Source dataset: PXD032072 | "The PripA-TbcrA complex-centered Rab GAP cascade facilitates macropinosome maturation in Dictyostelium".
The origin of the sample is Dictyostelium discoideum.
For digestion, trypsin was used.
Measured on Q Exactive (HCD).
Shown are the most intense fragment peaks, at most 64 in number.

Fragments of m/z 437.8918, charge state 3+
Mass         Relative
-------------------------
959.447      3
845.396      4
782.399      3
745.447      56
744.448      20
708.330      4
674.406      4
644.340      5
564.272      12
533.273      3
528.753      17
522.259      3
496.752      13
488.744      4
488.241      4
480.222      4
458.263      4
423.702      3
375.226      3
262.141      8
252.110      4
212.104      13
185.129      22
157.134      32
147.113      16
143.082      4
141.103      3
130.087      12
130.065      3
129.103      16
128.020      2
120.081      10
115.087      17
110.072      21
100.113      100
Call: LAAPNHWM(+15.99)LDK - 99%
Mods: oxidation on M8
Cleavages seen: 9 of 10
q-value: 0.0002
From protein: Small ribosomal subunit protein eS4 (rps4, P51405)
Protein positions: 12-22
Organism: Dictyostelium discoideum
Order not shown by the fragments: L1-A2
Explained peaks: 110.072 (imm H) | 129.103 (y1-H2O) | 130.087 (y1-NH3) | 147.113 (y1) | 157.134 (a2) | 185.129 (b2) | 262.141 (y2) | 375.226 (y3) | 458.263 (y4-CH4SO) | 480.222 (y7²⁺) | 496.752 (y8-CH4SO²⁺) | 522.259 (y4) | 528.753 (y8²⁺) | 564.272 (y9²⁺) | 644.340 (y5-CH4SO) | 708.330 (y5) | 845.396 (y6) | 959.447 (y7)